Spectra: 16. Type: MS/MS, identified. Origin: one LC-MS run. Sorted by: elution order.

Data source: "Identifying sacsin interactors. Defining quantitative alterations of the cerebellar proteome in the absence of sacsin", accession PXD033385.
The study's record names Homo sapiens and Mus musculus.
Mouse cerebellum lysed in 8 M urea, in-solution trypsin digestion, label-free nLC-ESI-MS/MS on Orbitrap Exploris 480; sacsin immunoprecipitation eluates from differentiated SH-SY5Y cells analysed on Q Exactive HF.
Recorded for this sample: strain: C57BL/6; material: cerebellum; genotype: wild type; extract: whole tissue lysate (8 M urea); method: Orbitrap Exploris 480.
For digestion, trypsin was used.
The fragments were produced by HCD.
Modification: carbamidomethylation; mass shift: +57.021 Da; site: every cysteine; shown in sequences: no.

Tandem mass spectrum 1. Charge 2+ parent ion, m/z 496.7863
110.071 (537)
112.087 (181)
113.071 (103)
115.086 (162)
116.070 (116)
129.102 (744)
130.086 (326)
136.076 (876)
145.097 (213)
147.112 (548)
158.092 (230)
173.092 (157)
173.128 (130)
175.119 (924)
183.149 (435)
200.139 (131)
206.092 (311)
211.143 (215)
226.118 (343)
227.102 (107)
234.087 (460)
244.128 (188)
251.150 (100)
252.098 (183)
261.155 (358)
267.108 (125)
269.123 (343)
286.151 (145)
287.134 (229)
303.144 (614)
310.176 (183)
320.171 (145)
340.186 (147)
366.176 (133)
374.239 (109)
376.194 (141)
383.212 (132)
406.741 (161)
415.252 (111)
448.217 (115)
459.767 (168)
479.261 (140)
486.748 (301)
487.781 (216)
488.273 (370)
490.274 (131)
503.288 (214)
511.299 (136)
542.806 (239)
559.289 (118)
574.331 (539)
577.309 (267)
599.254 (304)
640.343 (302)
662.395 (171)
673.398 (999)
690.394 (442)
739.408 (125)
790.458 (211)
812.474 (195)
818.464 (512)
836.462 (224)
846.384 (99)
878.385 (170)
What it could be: {"YRVASLQR": "confident, 99%"}
Share of listed intensity explained: 40% | Source protein: BTB/POZ domain-containing protein 17 (Btbd17, Q9DB72) | Residues: 145-152 | Precursor neutral mass: 991.558 Da
Labelled peaks: 112.087 [imm(R-NH3)]; 136.076 [imm(Y)]; 158.092 [y_1-NH3]; 175.119 [y_1]; 286.151 [y_2-NH3]; 303.144 [b_2-NH3]; 320.171 [b_2]; 406.741 [y_7-NH3++]; 415.252 [y_7++]; 487.781 [precursor-H2O++]; 488.273 [precursor-NH3++]; 490.274 [b_4]; 503.288 [y_4]; 574.331 [y_5]; 577.309 [b_5]; 662.395 [a_6]; 673.398 [y_6]; 690.394 [b_6]; 812.474 [y_7-NH3]

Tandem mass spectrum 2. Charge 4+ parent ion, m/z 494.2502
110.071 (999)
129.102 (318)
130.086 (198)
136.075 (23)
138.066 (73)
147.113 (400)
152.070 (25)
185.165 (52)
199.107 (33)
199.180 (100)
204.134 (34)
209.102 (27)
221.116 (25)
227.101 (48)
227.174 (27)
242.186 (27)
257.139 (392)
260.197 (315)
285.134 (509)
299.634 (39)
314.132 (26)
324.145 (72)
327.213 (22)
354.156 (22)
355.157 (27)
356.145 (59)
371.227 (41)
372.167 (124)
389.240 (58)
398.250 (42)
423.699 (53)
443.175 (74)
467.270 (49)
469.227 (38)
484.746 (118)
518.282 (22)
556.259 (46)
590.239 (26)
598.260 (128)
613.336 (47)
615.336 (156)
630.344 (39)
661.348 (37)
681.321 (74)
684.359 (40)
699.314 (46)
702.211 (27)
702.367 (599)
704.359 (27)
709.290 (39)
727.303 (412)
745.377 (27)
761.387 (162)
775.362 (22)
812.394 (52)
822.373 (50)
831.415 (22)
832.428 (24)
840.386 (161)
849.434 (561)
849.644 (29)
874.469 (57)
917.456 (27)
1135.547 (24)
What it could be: {"RAVASQPESMDAVERAEK": "fairly confident, 90%"}
Share of listed intensity explained: 16% | Source protein: 4'-phosphopantetheine phosphatase (Pank4, Q80YV4) | Residues: 462-479 | Precursor neutral mass: 1972.972 Da
Labelled peaks: 129.102 [y_1-H2O]; 130.086 [y_1-NH3]; 147.113 [y_1]; 327.213 [b_3]; 398.250 [b_4]; 467.270 [b_5-H2O]; 613.336 [b_6]; 681.321 [y_12++]; 917.456 [y_8]; 1135.547 [y_10]
Likely interfering peptide: HFSPEELK (2+), giving 260.197 [y_2]; 285.134 [b_2]; 372.167 [b_3]; 389.240 [y_3]; 518.282 [y_4]; 598.260 [b_5]; 615.336 [y_5]; 702.367 [y_6]; 727.303 [b_6]; 840.386 [b_7]; 849.434 [y_7]

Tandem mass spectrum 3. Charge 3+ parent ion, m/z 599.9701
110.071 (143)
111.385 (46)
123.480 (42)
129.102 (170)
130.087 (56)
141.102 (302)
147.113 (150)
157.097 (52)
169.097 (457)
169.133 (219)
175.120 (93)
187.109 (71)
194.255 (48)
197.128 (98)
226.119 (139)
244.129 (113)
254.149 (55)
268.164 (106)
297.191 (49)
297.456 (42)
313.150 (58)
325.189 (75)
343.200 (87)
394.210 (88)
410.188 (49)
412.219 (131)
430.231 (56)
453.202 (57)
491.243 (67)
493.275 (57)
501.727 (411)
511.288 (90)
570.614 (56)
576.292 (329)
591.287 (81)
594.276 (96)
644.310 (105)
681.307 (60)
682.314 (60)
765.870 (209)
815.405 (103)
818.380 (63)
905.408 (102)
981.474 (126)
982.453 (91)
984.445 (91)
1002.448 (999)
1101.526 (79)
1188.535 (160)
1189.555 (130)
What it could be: {"APVGSVVSVPSHSSASSDK": "confident, 99%"}
Share of listed intensity explained: 81% | Source protein: Arf-GAP domain and FG repeat-containing protein 1 (Agfg1, Q8K2K6) | Residues: 355-373 | Precursor neutral mass: 1796.888 Da
Labelled peaks: 110.071 [imm(H)]; 129.102 [y_1-H2O]; 130.087 [y_1-NH3]; 141.102 [a_2]; 147.113 [y_1]; 157.097 [int. VG]; 169.097 [b_2]; 169.133 [int. PV-CO]; 187.109 [int. SV]; 197.128 [int. PV]; 244.129 [y_2-H2O]; 254.149 [int. PVG]; 268.164 [b_3]; 297.191 [a_4]; 325.189 [b_4]; 343.200 [int. VGSV]; 394.210 [b_5-H2O]; 412.219 [b_5]; 453.202 [y_9++]; 493.275 [b_6-H2O]; 501.727 [y_10++]; 511.288 [b_6]; 576.292 [y_18+++]; 594.276 [y_6]; 644.310 [y_13++]; 681.307 [y_7]; 765.870 [y_16++]; 815.405 [y_17++]; 905.408 [y_9]; 984.445 [y_10-H2O]; 1002.448 [y_10]; 1101.526 [y_11]; 1188.535 [y_12]

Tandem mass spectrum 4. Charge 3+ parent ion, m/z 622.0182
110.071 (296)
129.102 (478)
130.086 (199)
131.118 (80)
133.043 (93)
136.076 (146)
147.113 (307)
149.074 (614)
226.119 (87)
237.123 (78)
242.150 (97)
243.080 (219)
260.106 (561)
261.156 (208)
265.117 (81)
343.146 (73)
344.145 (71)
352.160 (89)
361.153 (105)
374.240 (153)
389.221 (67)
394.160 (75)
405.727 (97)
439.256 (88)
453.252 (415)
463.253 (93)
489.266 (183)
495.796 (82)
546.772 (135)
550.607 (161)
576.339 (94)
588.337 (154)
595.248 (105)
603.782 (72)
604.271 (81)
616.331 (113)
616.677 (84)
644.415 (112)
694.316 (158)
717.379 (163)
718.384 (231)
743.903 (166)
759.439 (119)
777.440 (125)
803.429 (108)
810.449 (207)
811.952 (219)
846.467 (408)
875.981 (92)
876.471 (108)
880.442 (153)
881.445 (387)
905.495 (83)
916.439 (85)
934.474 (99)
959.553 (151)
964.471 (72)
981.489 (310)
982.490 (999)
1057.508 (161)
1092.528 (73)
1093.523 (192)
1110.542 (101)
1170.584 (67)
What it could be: {"LQIRHEQISDLDRLK": "confident, 99%"}
Share of listed intensity explained: 29% | Source protein: Tripeptidyl-peptidase 2 (Tpp2, Q64514) | Residues: 890-904 | Precursor neutral mass: 1863.033 Da
Labelled peaks: 110.071 [imm(H)]; 129.102 [y_1-H2O]; 130.086 [y_1-NH3]; 147.113 [y_1]; 242.150 [b_2]; 344.145 [int. DLD]; 389.221 [b_6++]; 453.252 [b_7++]; 644.415 [y_5]; 759.439 [y_6]; 777.440 [b_6]; 811.952 [y_13++]; 846.467 [y_7]; 875.981 [y_14++]; 905.495 [b_7]; 959.553 [y_8]
Likely interfering peptide: MQTYEVDLNK (2+), giving 260.106 [b_2]; 261.156 [y_2]; 361.153 [b_3]; 374.240 [y_3]; 489.266 [y_4]; 588.337 [y_5]; 717.379 [y_6]; 880.442 [y_7]; 981.489 [y_8]

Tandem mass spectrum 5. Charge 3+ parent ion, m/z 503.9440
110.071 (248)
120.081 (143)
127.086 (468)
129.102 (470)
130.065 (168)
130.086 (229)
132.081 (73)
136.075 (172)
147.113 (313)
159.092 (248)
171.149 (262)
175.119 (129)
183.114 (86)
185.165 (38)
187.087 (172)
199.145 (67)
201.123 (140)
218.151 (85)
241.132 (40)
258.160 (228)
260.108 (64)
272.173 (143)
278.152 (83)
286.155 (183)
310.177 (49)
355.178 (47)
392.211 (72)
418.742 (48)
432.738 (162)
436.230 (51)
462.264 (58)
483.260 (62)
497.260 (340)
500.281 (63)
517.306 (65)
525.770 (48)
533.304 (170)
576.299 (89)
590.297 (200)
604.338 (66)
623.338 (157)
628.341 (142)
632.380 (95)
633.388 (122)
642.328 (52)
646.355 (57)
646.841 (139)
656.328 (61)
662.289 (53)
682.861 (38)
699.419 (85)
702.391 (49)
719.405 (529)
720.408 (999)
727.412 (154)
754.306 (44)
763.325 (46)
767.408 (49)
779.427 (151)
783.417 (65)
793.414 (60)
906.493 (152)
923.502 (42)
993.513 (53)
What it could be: {"TRLEQVHEWLAK": "confident, 99%"}
Share of listed intensity explained: 36% | Precursor neutral mass: 1508.810 Da
Labelled peaks: 110.071 [imm(H)]; 129.102 [y_1-H2O]; 130.086 [y_1-NH3]; 147.113 [y_1]; 159.092 [imm(W)]; 201.123 [y_2-NH3]; 218.151 [y_2]; 241.132 [b_2-NH3]; 392.211 [y_6++]; 432.738 [b_7++]; 483.260 [b_4-NH3]; 497.260 [b_8++]; 500.281 [b_4]; 590.297 [b_9++]; 628.341 [b_5]; 646.355 [y_5]; 646.841 [b_10++]; 699.419 [a_6]; 727.412 [b_6]; 783.417 [y_6]; 993.513 [b_8]

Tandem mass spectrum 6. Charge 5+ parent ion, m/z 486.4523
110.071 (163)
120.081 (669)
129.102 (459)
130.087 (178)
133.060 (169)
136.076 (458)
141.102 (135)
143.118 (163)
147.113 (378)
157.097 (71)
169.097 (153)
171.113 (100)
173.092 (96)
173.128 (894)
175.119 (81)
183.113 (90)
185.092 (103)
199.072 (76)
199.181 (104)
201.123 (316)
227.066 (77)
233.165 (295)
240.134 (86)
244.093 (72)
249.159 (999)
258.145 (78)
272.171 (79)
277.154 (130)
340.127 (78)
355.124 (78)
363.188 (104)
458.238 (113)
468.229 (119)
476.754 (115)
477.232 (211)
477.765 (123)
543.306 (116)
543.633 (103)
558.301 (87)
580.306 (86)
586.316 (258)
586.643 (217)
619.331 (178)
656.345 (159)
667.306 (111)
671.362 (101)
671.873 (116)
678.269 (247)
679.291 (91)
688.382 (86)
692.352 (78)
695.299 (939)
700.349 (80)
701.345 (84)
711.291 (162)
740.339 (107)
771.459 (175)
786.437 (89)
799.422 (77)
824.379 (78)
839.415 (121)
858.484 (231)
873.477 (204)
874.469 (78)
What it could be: {"SLEDQVETLRAAKEEAERPEK": "fairly confident, 90%"}
Share of listed intensity explained: 25% | Source protein: Glucosidase 2 subunit beta (Prkcsh, O08795) | Residues: 168-188 | Precursor neutral mass: 2427.225 Da
Labelled peaks: 129.102 [y_1-H2O]; 130.087 [y_1-NH3]; 147.113 [y_1]; 173.128 [a_2]; 183.113 [b_2-H2O]; 201.123 [b_2]; 258.145 [y_2-H2O]; 543.306 [y_14+++]; 586.316 [y_15+++]; 619.331 [y_16+++]; 700.349 [y_18+++]

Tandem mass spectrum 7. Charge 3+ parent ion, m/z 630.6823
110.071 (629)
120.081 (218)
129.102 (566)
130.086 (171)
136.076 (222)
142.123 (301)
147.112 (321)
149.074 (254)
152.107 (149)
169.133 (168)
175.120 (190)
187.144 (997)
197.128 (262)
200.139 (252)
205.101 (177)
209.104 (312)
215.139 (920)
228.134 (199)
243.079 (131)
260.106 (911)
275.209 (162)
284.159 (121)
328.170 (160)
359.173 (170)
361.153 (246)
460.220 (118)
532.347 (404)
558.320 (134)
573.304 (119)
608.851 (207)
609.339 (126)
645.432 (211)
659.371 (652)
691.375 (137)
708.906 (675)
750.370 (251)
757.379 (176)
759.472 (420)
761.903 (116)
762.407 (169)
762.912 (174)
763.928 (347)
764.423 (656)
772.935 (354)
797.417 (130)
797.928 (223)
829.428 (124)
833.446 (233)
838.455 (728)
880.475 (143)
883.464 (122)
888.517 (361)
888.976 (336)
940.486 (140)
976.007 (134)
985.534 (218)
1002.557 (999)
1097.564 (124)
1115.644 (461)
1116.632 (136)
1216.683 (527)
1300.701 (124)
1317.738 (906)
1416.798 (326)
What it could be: {"LTMQVTTLNENLGTVKK": "confident, 99%"}
Share of listed intensity explained: 74% | Source protein: Early endosome antigen 1 (Eea1, Q8BL66) | Residues: 1239-1255 | Precursor neutral mass: 1889.025 Da
Labelled peaks: 129.102 [y_1-H2O]; 130.086 [y_1-NH3]; 147.112 [y_1]; 187.144 [a_2]; 197.128 [b_2-H2O]; 200.139 [int. QV-CO]; 215.139 [b_2]; 228.134 [int. QV]; 260.106 [int. MQ]; 275.209 [y_2]; 328.170 [b_3-H2O]; 359.173 [int. MQV]; 361.153 [int. TMQ]; 460.220 [int. TMQV]; 532.347 [y_5]; 558.320 [y_10++]; 573.304 [b_5]; 608.851 [y_11++]; 645.432 [y_6]; 659.371 [y_12++]; 708.906 [y_13++]; 757.379 [b_7-H2O]; 759.472 [y_7]; 763.928 [y_14-H2O++]; 764.423 [y_14-NH3++]; 772.935 [y_14++]; 838.455 [y_15++]; 880.475 [y_16-NH3++]; 888.517 [y_8]; 888.976 [y_16++]; 985.534 [y_9-NH3]; 1002.557 [y_9]; 1115.644 [y_10]; 1216.683 [y_11]; 1300.701 [y_12-NH3]; 1317.738 [y_12]; 1416.798 [y_13]

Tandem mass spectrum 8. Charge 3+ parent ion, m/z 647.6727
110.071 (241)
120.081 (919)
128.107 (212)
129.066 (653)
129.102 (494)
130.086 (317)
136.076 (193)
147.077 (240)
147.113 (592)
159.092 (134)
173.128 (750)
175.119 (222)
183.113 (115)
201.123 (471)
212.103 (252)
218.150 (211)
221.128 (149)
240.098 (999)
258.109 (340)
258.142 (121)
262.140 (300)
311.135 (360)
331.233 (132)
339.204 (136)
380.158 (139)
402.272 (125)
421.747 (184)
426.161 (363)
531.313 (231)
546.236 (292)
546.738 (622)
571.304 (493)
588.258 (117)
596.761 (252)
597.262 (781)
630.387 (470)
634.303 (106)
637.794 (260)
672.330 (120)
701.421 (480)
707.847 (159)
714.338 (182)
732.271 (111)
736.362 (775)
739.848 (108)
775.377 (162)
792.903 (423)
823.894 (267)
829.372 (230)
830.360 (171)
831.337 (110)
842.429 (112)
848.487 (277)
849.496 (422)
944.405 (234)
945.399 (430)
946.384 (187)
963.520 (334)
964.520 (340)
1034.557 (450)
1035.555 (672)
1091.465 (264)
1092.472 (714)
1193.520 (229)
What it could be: {"GLSVLGASDPSDVRDSPLR": "fairly confident, 90%"}
Share of listed intensity explained: 13% | Source protein: Pleckstrin homology domain containing, family A member 5 (Plekha5, E9Q6H8) | Residues: 1088-1106 | Precursor neutral mass: 1939.996 Da
Labelled peaks: 175.119 [y_1]; 258.142 [b_3]; 339.204 [b_4-H2O]; 421.747 [y_7++]; 571.304 [y_10++]; 672.330 [y_12++]; 707.847 [y_13++]; 736.362 [y_14++]; 792.903 [y_15++]; 842.429 [y_16++]
Likely interfering peptide: EQADFAVEALAK (2+), giving 147.113 [y_1]; 218.150 [y_2]; 258.109 [b_2]; 331.233 [y_3]; 402.272 [y_4]; 531.313 [y_5]; 630.387 [y_6]; 701.421 [y_7]; 848.487 [y_8]; 963.520 [y_9]; 1034.557 [y_10]

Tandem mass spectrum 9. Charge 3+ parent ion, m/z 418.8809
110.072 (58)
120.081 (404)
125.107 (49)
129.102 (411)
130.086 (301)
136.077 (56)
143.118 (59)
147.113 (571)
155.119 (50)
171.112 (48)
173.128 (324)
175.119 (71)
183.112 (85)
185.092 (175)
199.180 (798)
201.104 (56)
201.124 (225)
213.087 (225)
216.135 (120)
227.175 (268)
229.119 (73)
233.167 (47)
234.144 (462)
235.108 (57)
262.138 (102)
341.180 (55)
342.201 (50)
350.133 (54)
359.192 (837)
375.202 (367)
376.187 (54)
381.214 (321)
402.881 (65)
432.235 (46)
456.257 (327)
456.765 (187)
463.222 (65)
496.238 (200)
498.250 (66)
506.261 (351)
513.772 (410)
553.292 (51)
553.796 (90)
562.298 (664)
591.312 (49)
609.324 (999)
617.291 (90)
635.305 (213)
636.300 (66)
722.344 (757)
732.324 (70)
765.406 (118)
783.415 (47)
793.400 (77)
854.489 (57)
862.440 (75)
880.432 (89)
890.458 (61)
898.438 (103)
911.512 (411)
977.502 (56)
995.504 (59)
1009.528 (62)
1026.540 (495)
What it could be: {"MPDGGFRLFSK": "confident, 99%"}
Share of listed intensity explained: 41% | Precursor neutral mass: 1253.621 Da
Labelled peaks: 120.081 [imm(F)]; 129.102 [y_1-H2O]; 130.086 [y_1-NH3]; 147.113 [y_1]; 201.104 [a_2]; 216.135 [y_2-H2O]; 234.144 [y_2]; 375.202 [y_10+++]; 381.214 [y_3]; 456.257 [y_8++]; 513.772 [y_9++]; 553.292 [y_10-H2O++]; 562.298 [y_10++]; 854.489 [y_7]; 911.512 [y_8]; 1026.540 [y_9]

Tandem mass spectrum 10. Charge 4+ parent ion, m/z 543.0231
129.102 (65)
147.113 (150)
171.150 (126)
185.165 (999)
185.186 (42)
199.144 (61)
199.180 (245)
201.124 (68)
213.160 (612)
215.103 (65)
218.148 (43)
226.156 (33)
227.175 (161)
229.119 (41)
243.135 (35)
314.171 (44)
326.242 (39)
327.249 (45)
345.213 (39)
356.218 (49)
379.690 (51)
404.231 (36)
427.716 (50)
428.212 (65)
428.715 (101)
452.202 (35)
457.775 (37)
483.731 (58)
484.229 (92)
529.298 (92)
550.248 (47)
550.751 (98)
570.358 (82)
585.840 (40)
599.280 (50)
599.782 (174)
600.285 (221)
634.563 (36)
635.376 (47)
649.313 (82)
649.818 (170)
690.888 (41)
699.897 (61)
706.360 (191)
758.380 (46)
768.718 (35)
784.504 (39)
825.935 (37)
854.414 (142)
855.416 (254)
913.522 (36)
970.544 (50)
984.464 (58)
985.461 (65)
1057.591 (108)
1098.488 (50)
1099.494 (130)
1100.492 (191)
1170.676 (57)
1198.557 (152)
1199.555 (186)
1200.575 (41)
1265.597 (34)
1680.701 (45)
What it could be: {"ELVDKATNVVMNYSEIESK": "fairly confident, 90%"}
Share of listed intensity explained: 24% | Precursor neutral mass: 2168.063 Da
Labelled peaks: 129.102 [y_1-H2O]; 147.113 [y_1]; 243.135 [b_2]; 427.716 [b_8-NH3++]; 428.212 [y_7++]; 550.751 [y_9++]; 600.285 [y_10++]; 649.818 [y_11++]; 854.414 [b_8-NH3]; 855.416 [y_7]; 1100.492 [y_9]; 1199.555 [y_10]
Likely interfering peptide: LLEVLSGETLPKPTK (3+), giving 227.175 [b_2]; 345.213 [y_3]; 356.218 [b_3]; 570.358 [y_5]; 1057.591 [y_10]; 1170.676 [y_11]

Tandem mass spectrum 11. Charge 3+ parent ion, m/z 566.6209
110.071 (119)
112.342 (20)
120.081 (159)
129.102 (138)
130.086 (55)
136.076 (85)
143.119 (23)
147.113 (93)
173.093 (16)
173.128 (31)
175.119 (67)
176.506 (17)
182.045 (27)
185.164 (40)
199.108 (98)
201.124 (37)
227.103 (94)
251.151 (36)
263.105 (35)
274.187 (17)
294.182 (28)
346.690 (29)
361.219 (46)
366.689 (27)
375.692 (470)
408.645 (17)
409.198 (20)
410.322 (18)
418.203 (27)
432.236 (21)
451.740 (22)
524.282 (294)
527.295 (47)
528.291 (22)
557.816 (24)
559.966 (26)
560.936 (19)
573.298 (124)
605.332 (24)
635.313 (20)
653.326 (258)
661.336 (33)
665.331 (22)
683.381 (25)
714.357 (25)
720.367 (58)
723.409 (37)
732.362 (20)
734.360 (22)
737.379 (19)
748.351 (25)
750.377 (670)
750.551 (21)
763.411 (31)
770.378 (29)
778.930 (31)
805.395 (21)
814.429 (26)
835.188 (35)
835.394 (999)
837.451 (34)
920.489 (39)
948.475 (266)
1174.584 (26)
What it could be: {"STRVEFDLPEYSVR": "confident, 99%"}
Share of listed intensity explained: 73% | Precursor neutral mass: 1696.841 Da
Labelled peaks: 120.081 [imm(F)]; 136.076 [imm(Y)]; 175.119 [y_1]; 199.108 [int. PE-CO]; 227.103 [int. PE]; 274.187 [y_2]; 361.219 [y_3]; 366.689 [y_6-H2O++]; 375.692 [y_6++]; 409.198 [b_7-H2O++]; 418.203 [b_7++]; 432.236 [y_7++]; 524.282 [y_4]; 573.298 [b_5]; 635.313 [y_5-H2O]; 653.326 [y_5]; 720.367 [b_6]; 732.362 [y_6-H2O]; 750.377 [y_6]; 835.394 [b_7]; 920.489 [a_8]; 948.475 [b_8]

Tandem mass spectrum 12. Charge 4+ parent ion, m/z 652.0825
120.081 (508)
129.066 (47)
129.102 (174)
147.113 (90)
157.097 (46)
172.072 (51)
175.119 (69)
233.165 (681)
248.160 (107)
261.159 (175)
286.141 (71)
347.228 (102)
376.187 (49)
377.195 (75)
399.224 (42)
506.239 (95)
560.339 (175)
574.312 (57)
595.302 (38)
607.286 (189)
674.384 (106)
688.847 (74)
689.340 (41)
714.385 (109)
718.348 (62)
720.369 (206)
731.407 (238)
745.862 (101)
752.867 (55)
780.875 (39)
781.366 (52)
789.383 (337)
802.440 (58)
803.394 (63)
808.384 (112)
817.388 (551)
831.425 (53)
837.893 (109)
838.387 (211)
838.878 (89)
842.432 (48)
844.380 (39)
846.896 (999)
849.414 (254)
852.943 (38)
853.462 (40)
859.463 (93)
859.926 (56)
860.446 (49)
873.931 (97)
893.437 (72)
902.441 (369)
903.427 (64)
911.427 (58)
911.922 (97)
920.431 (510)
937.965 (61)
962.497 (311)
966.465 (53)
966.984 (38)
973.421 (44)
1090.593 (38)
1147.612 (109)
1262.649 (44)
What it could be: {"VGELKDDDFERISELGAGNGGVVTK": "confident, 99%"}
Share of listed intensity explained: 37% | Precursor neutral mass: 2604.301 Da
Labelled peaks: 120.081 [imm(F)]; 129.102 [a_2]; 147.113 [y_1]; 157.097 [b_2]; 248.160 [y_2]; 286.141 [b_3]; 347.228 [y_3]; 399.224 [b_4]; 560.339 [y_6]; 674.384 [y_7]; 714.385 [y_8-NH3]; 731.407 [y_8]; 752.867 [b_13++]; 802.440 [y_9]; 808.384 [b_14-H2O++]; 817.388 [b_14++]; 842.432 [y_10-NH3]; 859.463 [y_10]; 873.931 [b_15++]; 893.437 [b_16-H2O++]; 902.441 [b_16++]; 937.965 [b_17++]; 966.465 [b_18++]
Likely interfering peptide: LFDSNNDGKLELTEMAR (3+), giving 175.119 [y_1]; 261.159 [b_2]; 376.187 [b_3]; 377.195 [y_3]; 506.239 [y_4]; 607.286 [y_5]; 720.369 [y_6]; 849.414 [y_7]; 962.497 [y_8]; 1090.593 [y_9]; 1147.612 [y_10]

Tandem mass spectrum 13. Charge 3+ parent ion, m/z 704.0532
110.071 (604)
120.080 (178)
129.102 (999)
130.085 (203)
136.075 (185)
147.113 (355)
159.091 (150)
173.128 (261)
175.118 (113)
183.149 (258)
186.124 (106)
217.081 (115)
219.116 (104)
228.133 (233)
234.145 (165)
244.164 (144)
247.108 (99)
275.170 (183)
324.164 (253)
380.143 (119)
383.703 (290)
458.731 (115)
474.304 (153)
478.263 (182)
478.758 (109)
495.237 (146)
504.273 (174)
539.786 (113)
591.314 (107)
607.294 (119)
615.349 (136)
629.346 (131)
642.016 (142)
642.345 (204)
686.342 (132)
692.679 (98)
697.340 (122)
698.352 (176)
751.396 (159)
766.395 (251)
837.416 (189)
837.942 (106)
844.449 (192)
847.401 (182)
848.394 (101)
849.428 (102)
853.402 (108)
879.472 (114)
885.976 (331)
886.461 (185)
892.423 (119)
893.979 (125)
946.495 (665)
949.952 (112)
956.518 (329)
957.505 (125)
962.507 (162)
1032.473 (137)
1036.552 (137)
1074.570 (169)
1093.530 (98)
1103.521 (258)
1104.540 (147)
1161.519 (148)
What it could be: {"SVHVAGLSWVKPGSVQPFSK": "fairly confident, 90%"}
Share of listed intensity explained: 44% | Precursor neutral mass: 2109.138 Da
Labelled peaks: 110.071 [imm(H)]; 120.080 [imm(F)]; 129.102 [y_1-H2O]; 130.085 [y_1-NH3]; 147.113 [y_1]; 159.091 [imm(W)]; 228.133 [int. VAG]; 234.145 [y_2]; 324.164 [b_3]; 478.263 [y_4]; 642.016 [y_18+++]; 642.345 [y_18+++ 13C]; 751.396 [b_8]; 844.449 [y_16++]; 849.428 [y_8]; 893.979 [y_17++]; 946.495 [y_9]; 962.507 [y_18++]; 1036.552 [b_10]; 1074.570 [y_10]

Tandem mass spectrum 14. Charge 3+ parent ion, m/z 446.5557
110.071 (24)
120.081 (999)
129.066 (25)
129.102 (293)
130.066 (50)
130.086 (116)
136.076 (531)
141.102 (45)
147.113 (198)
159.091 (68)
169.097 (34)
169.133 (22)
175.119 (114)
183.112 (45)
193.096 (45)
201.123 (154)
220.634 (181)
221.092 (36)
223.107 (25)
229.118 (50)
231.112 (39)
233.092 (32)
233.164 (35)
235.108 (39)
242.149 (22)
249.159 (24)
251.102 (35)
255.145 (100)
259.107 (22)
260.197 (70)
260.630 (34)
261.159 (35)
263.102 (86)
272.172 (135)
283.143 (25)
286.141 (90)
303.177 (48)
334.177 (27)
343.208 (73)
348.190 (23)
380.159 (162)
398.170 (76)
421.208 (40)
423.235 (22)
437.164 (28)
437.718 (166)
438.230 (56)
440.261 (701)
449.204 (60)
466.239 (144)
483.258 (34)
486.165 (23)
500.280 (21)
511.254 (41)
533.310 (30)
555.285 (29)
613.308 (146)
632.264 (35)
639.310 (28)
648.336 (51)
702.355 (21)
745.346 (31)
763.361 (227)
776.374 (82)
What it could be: {"DLGYIYFYQR": "confident, 99%"}
Share of listed intensity explained: 39% | Precursor neutral mass: 1336.645 Da
Labelled peaks: 120.081 [imm(F)]; 136.076 [imm(Y)]; 175.119 [y_1]; 201.123 [a_2]; 229.118 [b_2]; 286.141 [b_3]; 303.177 [y_2]; 334.177 [int. LGY]; 421.208 [a_4]; 449.204 [b_4]; 466.239 [y_3]; 613.308 [y_4]; 776.374 [y_5]

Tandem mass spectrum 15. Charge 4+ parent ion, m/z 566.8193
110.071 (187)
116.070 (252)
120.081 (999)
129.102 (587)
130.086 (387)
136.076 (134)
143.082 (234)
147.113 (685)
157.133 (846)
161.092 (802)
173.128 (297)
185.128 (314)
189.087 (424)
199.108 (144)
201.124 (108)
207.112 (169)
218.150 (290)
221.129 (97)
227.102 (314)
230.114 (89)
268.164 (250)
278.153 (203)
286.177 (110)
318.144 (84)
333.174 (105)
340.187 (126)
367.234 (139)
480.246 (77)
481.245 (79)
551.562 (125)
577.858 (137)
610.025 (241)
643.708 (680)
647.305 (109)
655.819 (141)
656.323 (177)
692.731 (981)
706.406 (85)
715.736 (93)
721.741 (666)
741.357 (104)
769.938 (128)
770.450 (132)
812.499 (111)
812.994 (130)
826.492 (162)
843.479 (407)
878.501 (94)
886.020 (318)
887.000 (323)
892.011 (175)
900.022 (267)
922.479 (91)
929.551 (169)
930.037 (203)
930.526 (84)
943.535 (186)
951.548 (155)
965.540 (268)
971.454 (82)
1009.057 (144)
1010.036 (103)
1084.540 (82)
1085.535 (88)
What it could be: {"TSFTFLRQELPVRLANIMK": "fairly confident, 90%"}
Share of listed intensity explained: 44% | Precursor neutral mass: 2263.248 Da
Labelled peaks: 120.081 [imm(F)]; 129.102 [y_1-H2O]; 130.086 [y_1-NH3]; 147.113 [y_1]; 161.092 [a_2]; 189.087 [b_2]; 278.153 [y_2]; 318.144 [b_3-H2O]; 340.187 [int. ELP]; 577.858 [y_10++]; 610.025 [y_15+++]; 643.708 [y_16+++]; 692.731 [y_17+++]; 706.406 [y_12++]; 721.741 [y_18+++]

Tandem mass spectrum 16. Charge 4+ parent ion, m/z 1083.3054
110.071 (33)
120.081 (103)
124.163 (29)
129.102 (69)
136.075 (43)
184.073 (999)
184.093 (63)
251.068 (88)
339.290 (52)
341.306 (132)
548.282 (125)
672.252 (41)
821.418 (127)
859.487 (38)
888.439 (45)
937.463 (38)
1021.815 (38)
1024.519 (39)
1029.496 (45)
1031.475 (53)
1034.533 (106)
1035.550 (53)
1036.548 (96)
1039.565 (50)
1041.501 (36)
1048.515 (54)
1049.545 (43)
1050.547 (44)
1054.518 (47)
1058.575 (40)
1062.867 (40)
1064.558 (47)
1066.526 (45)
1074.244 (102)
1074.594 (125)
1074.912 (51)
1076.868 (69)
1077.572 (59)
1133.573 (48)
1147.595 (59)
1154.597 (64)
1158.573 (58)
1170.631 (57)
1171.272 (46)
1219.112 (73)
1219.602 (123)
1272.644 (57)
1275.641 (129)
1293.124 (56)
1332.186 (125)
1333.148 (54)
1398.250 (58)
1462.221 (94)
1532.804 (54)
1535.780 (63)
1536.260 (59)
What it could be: {"LSVTATRENMAYTVEGIRSDIEILMEFLLNVTTAPEFR": "fairly confident, 90%"}
Share of listed intensity explained: 24% | Source protein: Cytochrome b-c1 complex subunit 2, mitochondrial (Uqcrc2, Q9DB77) | Residues: 110-147 | Precursor neutral mass: 4329.192 Da
Labelled peaks: 120.081 [imm(F)]; 136.075 [imm(Y)]; 548.282 [y_4]; 821.418 [y_7]; 1034.533 [y_9]; 1147.595 [y_10]; 1154.597 [b_21++]; 1219.112 [b_22++]; 1275.641 [b_23++]; 1332.186 [b_24++]; 1462.221 [b_26++]; 1535.780 [b_27++]